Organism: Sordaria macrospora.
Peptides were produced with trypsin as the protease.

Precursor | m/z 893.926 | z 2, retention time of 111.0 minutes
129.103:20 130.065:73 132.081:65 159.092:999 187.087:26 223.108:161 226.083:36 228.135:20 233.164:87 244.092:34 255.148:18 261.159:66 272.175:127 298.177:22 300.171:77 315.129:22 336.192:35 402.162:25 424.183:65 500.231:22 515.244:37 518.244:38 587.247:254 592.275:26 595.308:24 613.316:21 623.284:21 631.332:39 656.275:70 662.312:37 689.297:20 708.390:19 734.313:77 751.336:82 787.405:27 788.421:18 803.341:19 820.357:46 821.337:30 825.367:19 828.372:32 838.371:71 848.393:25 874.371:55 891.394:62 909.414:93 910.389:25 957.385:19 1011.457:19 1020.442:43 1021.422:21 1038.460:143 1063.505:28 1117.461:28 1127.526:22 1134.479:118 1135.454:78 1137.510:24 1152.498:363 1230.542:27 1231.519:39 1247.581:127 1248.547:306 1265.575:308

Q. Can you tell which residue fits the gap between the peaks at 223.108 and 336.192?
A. With a residue mass of 113.084, leucine or isoleucine (L/I) matches the gap of 113.084.

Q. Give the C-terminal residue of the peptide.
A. G, that is, glycine.

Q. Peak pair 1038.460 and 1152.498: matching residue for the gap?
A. Measured gap 114.038 versus residue mass 114.043: a match to asparagine (N).

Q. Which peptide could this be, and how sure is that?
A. {"QPTNYFSAENLWIFG": "99%"}

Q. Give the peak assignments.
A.
ion	m/z
Imm-W	159.092
b10	1152.498
b11	1265.575
b11-NH3	1248.547
b5-NH3	587.247
y2	223.108
b9	1038.460
int. LW-CO	272.175
b11-H2O	1247.581
b10-H2O	1134.479
b8	909.414
int. IF-CO	233.164
b6	751.336
b10-NH3	1135.454
b6-NH3	734.313
int. LW	300.171
b7	838.371
int. IF	261.159
b4-NH3	424.183
b8-H2O	891.394
b7-H2O	820.357
b9-H2O	1020.442
int. EN-H2O	226.083
y3	336.192
int. EN	244.092
b7-NH3	821.337
int. SAEN	402.162
int. AEN	315.129
b9-NH3	1021.422
int. PTNYF	623.284
int. NL	228.135

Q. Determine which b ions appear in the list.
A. b6, b7, b8, b9, b10 and b11.